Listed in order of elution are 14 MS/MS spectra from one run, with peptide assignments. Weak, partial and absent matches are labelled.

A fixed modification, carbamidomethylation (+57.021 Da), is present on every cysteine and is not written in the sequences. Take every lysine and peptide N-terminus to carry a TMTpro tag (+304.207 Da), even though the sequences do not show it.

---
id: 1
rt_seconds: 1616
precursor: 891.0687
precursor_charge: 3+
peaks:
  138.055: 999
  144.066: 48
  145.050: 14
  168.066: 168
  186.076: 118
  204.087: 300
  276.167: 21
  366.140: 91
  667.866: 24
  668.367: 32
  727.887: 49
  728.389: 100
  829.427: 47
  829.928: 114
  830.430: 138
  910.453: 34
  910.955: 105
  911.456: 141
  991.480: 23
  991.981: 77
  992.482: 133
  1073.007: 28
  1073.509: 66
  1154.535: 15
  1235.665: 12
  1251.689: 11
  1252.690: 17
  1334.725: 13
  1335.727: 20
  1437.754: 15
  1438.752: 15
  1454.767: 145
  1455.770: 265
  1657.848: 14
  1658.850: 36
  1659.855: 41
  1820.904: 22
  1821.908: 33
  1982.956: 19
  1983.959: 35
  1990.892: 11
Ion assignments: -
Match: unknown

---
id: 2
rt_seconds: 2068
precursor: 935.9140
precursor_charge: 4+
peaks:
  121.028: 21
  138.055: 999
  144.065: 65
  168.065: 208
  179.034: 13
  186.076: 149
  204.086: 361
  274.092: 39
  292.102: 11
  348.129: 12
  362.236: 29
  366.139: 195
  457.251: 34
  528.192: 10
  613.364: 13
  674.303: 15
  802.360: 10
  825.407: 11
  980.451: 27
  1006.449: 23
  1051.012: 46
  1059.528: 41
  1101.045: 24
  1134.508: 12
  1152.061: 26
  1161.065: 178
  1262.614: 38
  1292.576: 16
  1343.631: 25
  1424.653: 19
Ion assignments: 138.055 = HexNAc fragment | 144.065 = HexNAc fragment | 168.065 = HexNAc-2H2O | 186.076 = HexNAc-H2O | 204.086 = HexNAc | 362.236 = b1 | 366.139 = HexHexNAc | 457.251 = y4 | 528.192 = Hex2HexNAc | 613.364 = b4 | 674.303 = y6 | 802.360 = y7 | 1006.449 = y9 | 1059.528 = Y0 2+ | 1134.508 = y10 | 1161.065 = Y1 2+ | 1262.614 = Y2 2+ | 1292.576 = y12 | 1343.631 = Y3 2+ | 1424.653 = Y4 2+
Match: GPPGVNGTQGFQGCPGQR carrying about 1623 Da of N-glycan of unsettled composition (strong)

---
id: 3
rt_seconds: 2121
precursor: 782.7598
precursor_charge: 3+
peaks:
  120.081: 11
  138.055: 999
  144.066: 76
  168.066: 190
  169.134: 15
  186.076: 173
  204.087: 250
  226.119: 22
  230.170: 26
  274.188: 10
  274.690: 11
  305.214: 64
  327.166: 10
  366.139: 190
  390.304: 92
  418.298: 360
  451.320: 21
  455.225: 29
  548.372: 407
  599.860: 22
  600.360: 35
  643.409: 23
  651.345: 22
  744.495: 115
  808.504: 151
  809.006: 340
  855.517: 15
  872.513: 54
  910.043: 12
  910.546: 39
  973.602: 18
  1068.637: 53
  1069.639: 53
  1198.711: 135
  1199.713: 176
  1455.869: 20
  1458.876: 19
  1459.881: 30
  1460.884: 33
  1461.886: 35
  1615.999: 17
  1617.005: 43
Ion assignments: 138.055 = HexNAc fragment | 144.066 = HexNAc fragment | 168.066 = HexNAc-2H2O | 186.076 = HexNAc-H2O | 204.087 = HexNAc | 226.119 = internal PQ | 274.690 = y2 2+ | 305.214 = whole tag | 327.166 = internal PQT | 366.139 = HexHexNAc | 390.304 = a1 | 418.298 = b1 | 451.320 = y1 | 455.225 = internal PQTQ | 548.372 = y2 | 599.860 = y8 2+ | 643.409 = b3 | 651.345 = internal PQTQPV | 744.495 = y4 | 808.504 = Y0 2+ | 872.513 = b5 | 910.043 = Y1 2+ | 973.602 = y6 | 1068.637 = b7 | 1069.639 = b7 13C | 1198.711 = y8 | 1199.713 = y8 13C | 1615.999 = Y0
Match: IPQT(+730.26)QPVPK (strong)

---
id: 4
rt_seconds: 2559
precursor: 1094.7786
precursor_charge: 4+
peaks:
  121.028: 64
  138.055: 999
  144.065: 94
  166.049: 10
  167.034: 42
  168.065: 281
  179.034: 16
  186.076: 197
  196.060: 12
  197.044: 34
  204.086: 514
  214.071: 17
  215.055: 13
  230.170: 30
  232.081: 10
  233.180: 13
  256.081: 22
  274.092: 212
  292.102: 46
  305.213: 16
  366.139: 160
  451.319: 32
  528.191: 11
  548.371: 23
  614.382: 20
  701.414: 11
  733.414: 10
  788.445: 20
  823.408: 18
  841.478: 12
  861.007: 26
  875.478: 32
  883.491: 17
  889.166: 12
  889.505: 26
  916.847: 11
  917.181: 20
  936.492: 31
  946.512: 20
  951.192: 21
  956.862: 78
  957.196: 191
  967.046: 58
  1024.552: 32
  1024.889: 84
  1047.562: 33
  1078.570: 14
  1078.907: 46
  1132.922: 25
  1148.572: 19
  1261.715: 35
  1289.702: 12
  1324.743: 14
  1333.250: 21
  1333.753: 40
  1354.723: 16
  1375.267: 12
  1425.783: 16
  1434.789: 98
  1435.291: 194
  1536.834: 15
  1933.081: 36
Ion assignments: 138.055 = HexNAc fragment | 144.065 = HexNAc fragment | 168.065 = HexNAc-2H2O | 186.076 = HexNAc-H2O | 204.086 = HexNAc | 274.092 = NeuAc-H2O | 292.102 = NeuAc | 305.213 = whole tag | 366.139 = HexHexNAc | 451.319 = y1 | 528.191 = Hex2HexNAc | 614.382 = y2 | 701.414 = y3 | 733.414 = b4 | 788.445 = y4 | 861.007 = y10 2+ | 875.478 = y5 | 889.166 = Y0 3+ | 889.505 = Y0 3+ 13C | 946.512 = y6 | 956.862 = Y1 3+ | 957.196 = Y1 3+ 13C | 967.046 = y12 2+ | 1024.552 = Y2 3+ | 1024.889 = Y2 3+ 13C | 1047.562 = y7 | 1078.570 = Y3 3+ | 1078.907 = Y3 3+ 13C | 1333.250 = Y0 2+ | 1333.753 = Y0 2+ 13C | 1434.789 = Y1 2+ | 1435.291 = Y1 2+ 13C | 1933.081 = y12
Match: N(+1710.60)NSIPDKQITASSSYK (strong)

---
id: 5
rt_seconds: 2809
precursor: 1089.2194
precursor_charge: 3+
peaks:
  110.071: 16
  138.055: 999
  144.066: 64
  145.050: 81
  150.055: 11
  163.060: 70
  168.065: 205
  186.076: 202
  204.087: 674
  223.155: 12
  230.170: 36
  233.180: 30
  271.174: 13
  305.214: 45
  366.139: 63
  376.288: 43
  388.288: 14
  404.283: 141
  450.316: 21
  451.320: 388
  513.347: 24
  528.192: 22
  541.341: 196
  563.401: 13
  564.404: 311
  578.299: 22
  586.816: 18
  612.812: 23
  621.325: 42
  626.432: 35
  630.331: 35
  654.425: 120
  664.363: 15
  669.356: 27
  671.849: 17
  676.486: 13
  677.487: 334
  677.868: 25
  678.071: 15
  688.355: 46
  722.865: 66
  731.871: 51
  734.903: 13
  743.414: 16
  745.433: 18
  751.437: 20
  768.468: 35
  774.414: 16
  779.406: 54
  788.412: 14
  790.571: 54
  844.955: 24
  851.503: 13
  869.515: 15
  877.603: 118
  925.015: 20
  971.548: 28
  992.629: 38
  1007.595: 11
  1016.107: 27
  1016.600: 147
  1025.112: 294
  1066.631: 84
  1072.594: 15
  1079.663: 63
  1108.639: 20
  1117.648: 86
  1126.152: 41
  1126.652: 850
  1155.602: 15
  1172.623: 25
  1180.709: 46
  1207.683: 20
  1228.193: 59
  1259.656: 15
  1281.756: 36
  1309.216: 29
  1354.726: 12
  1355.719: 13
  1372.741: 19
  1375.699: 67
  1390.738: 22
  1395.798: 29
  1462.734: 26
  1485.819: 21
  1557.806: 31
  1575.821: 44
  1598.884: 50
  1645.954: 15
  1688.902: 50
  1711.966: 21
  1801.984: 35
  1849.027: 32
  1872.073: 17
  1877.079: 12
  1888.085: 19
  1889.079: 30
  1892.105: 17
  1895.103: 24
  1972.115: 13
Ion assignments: 110.071 = imm. H | 138.055 = HexNAc fragment | 144.066 = HexNAc fragment | 168.065 = HexNAc-2H2O | 186.076 = HexNAc-H2O | 204.087 = HexNAc | 271.174 = b2 2+ | 305.214 = whole tag | 366.139 = HexHexNAc | 376.288 = a1 | 404.283 = b1 | 451.320 = y1 | 513.347 = a2 | 528.192 = Hex2HexNAc | 541.341 = b2 | 564.404 = y2 | 578.299 = b8-NH3 2+ | 586.816 = b8 2+ | 621.325 = b9-H2O 2+ | 626.432 = a3 | 630.331 = b9 2+ | 654.425 = b3 | 677.487 = y3 | 677.868 = b10-H2O 2+ | 734.903 = b11-NH3 2+ | 743.414 = b11 2+ | 751.437 = b4-NH3 | 768.468 = b4 | 790.571 = y4 | 851.503 = b5-H2O | 869.515 = b5 | 877.603 = y5 | 992.629 = y6 | 1025.112 = Y0 2+ | 1079.663 = y7 | 1126.652 = Y1 2+ | 1155.602 = b8-NH3 | 1172.623 = b8 | 1180.709 = y8 | 1228.193 = Y2 2+ | 1259.656 = b9 | 1281.756 = y9 | 1309.216 = Y3 2+ | 1354.726 = b10-H2O | 1355.719 = b10-NH3 | 1372.741 = b10 | 1395.798 = y10 | 1485.819 = b11 | 1645.954 = y12
Match: VHIN(+1216.42)TTSDSILLK (strong)

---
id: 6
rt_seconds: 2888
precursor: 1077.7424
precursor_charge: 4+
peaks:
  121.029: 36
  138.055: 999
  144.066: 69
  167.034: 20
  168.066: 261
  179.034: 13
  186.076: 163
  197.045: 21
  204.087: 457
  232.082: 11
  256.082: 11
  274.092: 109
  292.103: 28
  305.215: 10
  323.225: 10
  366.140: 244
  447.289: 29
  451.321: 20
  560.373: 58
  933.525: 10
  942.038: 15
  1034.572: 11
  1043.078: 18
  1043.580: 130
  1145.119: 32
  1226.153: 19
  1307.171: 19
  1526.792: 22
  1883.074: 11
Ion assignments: 138.055 = HexNAc fragment | 144.066 = HexNAc fragment | 168.066 = HexNAc-2H2O | 186.076 = HexNAc-H2O | 204.087 = HexNAc | 274.092 = NeuAc-H2O | 292.103 = NeuAc | 305.215 = whole tag | 366.140 = HexHexNAc | 447.289 = b2 | 451.321 = y1 | 560.373 = b3 | 942.038 = Y0 2+ | 1043.580 = Y1 2+ | 1145.119 = Y2 2+ | 1226.153 = Y3 2+ | 1307.171 = Y4 2+ | 1883.074 = Y0
Match: AAIPSALDTNSSK, glycosylated (about 2425 Da of glycan, composition uncertain) (strong)

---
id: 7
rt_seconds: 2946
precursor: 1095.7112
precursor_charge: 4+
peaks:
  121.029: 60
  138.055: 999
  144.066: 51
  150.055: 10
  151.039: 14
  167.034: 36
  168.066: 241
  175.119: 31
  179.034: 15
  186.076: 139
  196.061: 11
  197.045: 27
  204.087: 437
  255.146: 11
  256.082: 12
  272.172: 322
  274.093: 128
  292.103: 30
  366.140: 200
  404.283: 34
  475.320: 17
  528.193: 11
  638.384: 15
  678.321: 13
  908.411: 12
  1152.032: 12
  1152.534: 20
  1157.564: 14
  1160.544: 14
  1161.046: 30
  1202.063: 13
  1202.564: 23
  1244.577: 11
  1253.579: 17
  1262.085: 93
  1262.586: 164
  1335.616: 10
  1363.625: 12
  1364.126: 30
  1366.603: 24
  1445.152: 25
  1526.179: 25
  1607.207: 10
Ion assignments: 138.055 = HexNAc fragment | 144.066 = HexNAc fragment | 168.066 = HexNAc-2H2O | 175.119 = y1 | 186.076 = HexNAc-H2O | 204.087 = HexNAc | 255.146 = y2-NH3 | 272.172 = y2 | 274.093 = NeuAc-H2O | 292.103 = NeuAc | 366.140 = HexHexNAc | 404.283 = b1 | 475.320 = b2 | 528.193 = Hex2HexNAc | 638.384 = b3 | 678.321 = y5 | 908.411 = y7 | 1160.544 = Y0 2+ | 1161.046 = Y0 2+ 13C | 1262.085 = Y1 2+ | 1262.586 = Y1 2+ 13C | 1363.625 = Y2 2+ | 1364.126 = Y2 2+ 13C | 1366.603 = y11
Match: VAYSNDSANWTEYQDPR carrying about 2060 Da of N-glycan of unsettled composition (strong)

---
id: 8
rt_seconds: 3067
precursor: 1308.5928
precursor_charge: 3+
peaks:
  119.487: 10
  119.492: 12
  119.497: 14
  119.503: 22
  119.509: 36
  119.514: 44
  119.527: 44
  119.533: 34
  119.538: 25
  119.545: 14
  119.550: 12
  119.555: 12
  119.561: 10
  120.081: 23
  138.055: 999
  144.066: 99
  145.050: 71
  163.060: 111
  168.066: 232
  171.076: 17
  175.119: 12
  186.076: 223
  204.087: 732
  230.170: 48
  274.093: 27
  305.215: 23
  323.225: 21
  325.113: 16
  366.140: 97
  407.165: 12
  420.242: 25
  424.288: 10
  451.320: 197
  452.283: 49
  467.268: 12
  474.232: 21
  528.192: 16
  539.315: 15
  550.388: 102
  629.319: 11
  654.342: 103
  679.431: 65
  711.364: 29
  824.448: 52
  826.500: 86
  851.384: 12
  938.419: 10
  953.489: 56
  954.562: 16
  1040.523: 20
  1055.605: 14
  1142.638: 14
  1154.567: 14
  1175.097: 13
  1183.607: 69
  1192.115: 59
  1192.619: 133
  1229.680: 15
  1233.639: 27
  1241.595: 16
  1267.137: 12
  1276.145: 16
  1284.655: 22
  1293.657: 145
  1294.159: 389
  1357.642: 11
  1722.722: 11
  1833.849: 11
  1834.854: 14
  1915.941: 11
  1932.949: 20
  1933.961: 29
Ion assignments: 120.081 = imm. F | 138.055 = HexNAc fragment | 144.066 = HexNAc fragment | 168.066 = HexNAc-2H2O | 186.076 = HexNAc-H2O | 204.087 = HexNAc | 305.215 = whole tag | 366.140 = HexHexNAc | 424.288 = a1 | 451.320 = y1 | 452.283 = b1 | 528.192 = Hex2HexNAc | 539.315 = b2 | 550.388 = y2 | 654.342 = b3 | 679.431 = y3 | 711.364 = b4 | 824.448 = b5 | 826.500 = y4 | 953.489 = b6 | 954.562 = y5 | 1040.523 = b7 | 1055.605 = y6 | 1142.638 = y7 | 1154.567 = b8 | 1192.115 = Y0 2+ | 1192.619 = Y0 2+ 13C | 1229.680 = y8 | 1241.595 = b9 | 1293.657 = Y1 2+ | 1294.159 = Y1 2+ 13C | 1833.849 = b14 | 1834.854 = b14 13C
Match: FSDGLESN(+1540.53)SSTQFEVK (strong)

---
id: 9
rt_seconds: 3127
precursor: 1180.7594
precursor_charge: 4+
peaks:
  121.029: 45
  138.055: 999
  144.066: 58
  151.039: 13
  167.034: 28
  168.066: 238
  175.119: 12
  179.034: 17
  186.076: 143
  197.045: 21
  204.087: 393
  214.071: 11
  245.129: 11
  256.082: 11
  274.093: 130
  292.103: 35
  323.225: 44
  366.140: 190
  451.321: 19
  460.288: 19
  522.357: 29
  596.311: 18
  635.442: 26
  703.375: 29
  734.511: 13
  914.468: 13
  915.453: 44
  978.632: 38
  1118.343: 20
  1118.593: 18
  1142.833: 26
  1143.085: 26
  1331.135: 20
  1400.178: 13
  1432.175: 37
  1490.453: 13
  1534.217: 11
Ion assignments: -
Match: no confident match

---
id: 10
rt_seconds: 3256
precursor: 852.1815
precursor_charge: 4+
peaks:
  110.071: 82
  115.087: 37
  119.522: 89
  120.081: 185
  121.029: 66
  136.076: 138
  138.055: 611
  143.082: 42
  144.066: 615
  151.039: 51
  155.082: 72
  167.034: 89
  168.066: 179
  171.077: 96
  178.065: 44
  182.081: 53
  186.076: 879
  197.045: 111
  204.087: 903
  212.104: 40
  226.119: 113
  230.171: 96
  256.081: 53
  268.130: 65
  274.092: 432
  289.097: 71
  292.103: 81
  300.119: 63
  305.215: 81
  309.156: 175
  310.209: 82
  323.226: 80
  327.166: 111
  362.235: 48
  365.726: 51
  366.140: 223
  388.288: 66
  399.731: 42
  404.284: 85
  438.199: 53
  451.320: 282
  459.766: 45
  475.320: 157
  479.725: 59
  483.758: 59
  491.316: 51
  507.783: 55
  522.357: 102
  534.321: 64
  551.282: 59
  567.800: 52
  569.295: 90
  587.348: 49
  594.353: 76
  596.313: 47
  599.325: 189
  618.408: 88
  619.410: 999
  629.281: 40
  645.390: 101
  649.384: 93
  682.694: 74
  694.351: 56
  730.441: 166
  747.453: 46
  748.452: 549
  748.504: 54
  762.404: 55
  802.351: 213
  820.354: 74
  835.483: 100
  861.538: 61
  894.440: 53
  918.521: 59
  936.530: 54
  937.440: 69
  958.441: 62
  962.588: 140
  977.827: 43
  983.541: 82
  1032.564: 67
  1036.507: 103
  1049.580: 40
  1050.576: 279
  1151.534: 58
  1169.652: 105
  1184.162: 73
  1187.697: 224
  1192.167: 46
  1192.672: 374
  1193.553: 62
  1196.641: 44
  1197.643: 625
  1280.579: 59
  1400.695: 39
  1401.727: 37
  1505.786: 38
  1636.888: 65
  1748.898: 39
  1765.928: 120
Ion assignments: 120.081 = imm. F | 138.055 = HexNAc fragment | 144.066 = HexNAc fragment | 168.066 = HexNAc-2H2O | 186.076 = HexNAc-H2O | 204.087 = HexNAc | 226.119 = internal PQ | 274.092 = NeuAc-H2O | 292.103 = NeuAc | 305.215 = whole tag | 309.156 = internal PQT-H2O | 310.209 = y3 2+ | 327.166 = internal PQT | 365.726 = y4-H2O 2+ | 366.140 = HexHexNAc | 404.284 = b1 | 451.320 = y1 | 491.316 = b2 | 522.357 = y2 | 569.295 = internal PQTIE | 594.353 = y8 2+ | 619.410 = y3 | 649.384 = b4 | 730.441 = b5-H2O | 748.452 = b5 | 835.483 = b6 | 861.538 = y5 | 918.521 = b7-H2O | 936.530 = b7 | 962.588 = y6 | 1032.564 = b8-H2O | 1050.576 = b8 | 1169.652 = a9 | 1187.697 = y8 | 1192.672 = Y0 2+ | 1197.643 = b9 | 1505.786 = b12-H2O | 1636.888 = b13 | 1748.898 = b14-NH3 | 1765.928 = b14
Match: VSGTVSTNFPQTIEPAK plus O-linked sugar of composition HexNAc2Hex2NeuAc1 (+1021.360 Da), site not determined (strong)

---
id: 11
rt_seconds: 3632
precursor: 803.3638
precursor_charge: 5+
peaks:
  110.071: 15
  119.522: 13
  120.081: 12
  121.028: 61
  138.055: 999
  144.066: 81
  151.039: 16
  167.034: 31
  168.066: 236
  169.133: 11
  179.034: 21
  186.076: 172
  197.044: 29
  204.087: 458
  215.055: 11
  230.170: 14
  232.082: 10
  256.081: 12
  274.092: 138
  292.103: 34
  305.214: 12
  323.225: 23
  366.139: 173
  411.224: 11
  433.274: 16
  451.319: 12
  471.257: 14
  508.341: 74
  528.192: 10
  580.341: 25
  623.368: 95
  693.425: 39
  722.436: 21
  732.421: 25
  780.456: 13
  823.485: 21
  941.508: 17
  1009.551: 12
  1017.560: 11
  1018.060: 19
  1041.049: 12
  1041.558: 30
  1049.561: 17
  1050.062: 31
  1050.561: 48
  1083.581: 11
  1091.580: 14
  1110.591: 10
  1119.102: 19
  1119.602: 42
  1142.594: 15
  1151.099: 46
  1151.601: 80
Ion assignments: 120.081 = imm. F | 138.055 = HexNAc fragment | 144.066 = HexNAc fragment | 168.066 = HexNAc-2H2O | 186.076 = HexNAc-H2O | 204.087 = HexNAc | 274.092 = NeuAc-H2O | 292.103 = NeuAc | 305.214 = whole tag | 366.139 = HexHexNAc | 433.274 = b2 | 451.319 = y1 | 508.341 = y2 | 528.192 = Hex2HexNAc | 580.341 = b3 | 623.368 = y3 | 693.425 = b4 | 722.436 = y4 | 780.456 = b5 | 823.485 = y5 | 1049.561 = Y0 2+ | 1050.062 = Y0 2+ 13C | 1050.561 = Y0 2+ 13C2 | 1110.591 = b8-H2O | 1151.099 = Y1 2+ | 1151.601 = Y1 2+ 13C
Match: GAFISN(+1913.68)FSM(+15.99)TVDGK as its M+1 isotope (strong)

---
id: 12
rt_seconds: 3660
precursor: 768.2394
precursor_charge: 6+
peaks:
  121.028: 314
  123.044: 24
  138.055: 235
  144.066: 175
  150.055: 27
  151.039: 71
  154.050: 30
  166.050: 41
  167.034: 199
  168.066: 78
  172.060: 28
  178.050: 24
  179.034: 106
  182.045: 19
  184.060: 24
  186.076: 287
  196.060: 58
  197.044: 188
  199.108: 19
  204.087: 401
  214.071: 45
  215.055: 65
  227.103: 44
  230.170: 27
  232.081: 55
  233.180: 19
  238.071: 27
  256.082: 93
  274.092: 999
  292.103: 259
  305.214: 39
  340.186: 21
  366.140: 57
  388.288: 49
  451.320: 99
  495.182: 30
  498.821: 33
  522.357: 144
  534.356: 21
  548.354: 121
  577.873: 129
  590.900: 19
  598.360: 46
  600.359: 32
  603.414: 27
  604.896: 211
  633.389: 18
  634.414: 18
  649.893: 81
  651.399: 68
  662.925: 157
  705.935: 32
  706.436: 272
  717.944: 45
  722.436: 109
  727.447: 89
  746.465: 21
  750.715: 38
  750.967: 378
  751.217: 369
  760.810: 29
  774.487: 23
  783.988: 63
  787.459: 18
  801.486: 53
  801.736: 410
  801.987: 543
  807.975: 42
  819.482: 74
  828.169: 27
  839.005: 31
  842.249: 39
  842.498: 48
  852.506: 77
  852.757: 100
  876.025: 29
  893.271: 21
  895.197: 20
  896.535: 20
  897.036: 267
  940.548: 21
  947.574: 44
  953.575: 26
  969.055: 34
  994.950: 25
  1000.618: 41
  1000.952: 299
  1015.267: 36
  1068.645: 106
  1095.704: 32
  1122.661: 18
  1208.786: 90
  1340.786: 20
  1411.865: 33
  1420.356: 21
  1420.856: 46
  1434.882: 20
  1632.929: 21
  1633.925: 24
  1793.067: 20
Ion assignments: 138.055 = HexNAc fragment | 144.066 = HexNAc fragment | 168.066 = HexNAc-2H2O | 186.076 = HexNAc-H2O | 199.108 = internal PE-CO | 204.087 = HexNAc | 227.103 = internal PE | 274.092 = NeuAc-H2O | 292.103 = NeuAc | 305.214 = whole tag | 340.186 = internal IPE | 366.140 = HexHexNAc | 451.320 = y1 | 498.821 = b4 2+ | 522.357 = y2 | 548.354 = b5 2+ | 577.873 = y5 2+ | 598.360 = y11 3+ | 603.414 = internal GIK | 604.896 = b6 2+ | 633.389 = y3-H2O | 634.414 = y6 2+ | 651.399 = y3 | 662.925 = y7 2+ | 717.944 = b8 2+ | 722.436 = y4 | 727.447 = y8 2+ | 750.967 = Y0 4+ | 751.217 = Y0 4+ 13C | 774.487 = b9 2+ | 783.988 = y9 2+ | 801.736 = Y1 4+ | 801.987 = Y1 4+ 13C | 839.005 = b10 2+ | 897.036 = y11 2+ | 953.575 = y12 2+ | 1000.952 = Y0 3+ | 1068.645 = Y1 3+ | 1095.704 = b5 | 1208.786 = b6 | 1434.882 = b8 | 1793.067 = y11
Match: KSATVIPEIEGIKAEAK with O-linked sugar of composition HexNAc2Hex2NeuAc3 (+1603.551 Da); the site is not settled (strong)

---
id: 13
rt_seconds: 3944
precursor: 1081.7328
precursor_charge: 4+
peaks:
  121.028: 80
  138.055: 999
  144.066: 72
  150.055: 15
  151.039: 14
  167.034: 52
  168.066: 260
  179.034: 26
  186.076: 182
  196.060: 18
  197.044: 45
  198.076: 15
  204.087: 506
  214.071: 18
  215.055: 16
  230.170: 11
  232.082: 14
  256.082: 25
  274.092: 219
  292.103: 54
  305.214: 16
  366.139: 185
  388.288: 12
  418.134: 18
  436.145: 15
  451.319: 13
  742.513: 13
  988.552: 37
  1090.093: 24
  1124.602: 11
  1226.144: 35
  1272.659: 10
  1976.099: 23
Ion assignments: -
Match: unknown

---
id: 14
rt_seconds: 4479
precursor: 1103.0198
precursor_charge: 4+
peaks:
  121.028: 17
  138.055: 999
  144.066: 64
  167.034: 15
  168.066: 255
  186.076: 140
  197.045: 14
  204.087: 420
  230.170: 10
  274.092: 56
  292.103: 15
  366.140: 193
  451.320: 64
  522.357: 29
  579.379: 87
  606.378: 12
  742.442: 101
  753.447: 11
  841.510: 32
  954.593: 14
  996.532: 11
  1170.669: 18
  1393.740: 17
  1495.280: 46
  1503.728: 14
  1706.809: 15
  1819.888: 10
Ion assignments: 138.055 = HexNAc fragment | 144.066 = HexNAc fragment | 168.066 = HexNAc-2H2O | 186.076 = HexNAc-H2O | 204.087 = HexNAc | 366.140 = HexHexNAc | 451.320 = y1 | 522.357 = y2 | 579.379 = y3 | 606.378 = b3 | 742.442 = y4 | 753.447 = b4 | 841.510 = y5 | 954.593 = y6 | 996.532 = b6 | 1170.669 = y8 | 1393.740 = Y0 2+ | 1495.280 = Y1 2+ | 1503.728 = b10
Match: SLTFNETYQDISELVYGAK with an N-glycan of about 1623 Da, composition not settled (strong)

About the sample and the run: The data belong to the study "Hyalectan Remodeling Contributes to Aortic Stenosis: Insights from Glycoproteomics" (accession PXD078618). Species: Homo sapiens. Conditions of this sample: material: aortic valve leaflet; extract: guanidine HCl extract, glycopeptide enriched (HILIC-Z); multiplexed groups: control valve, noncalcified and calcified regions of diseased valve, pooled reference. Enzyme: trypsin. The instrument in this experiment was Orbitrap Ascend; ions were fragmented by HCD.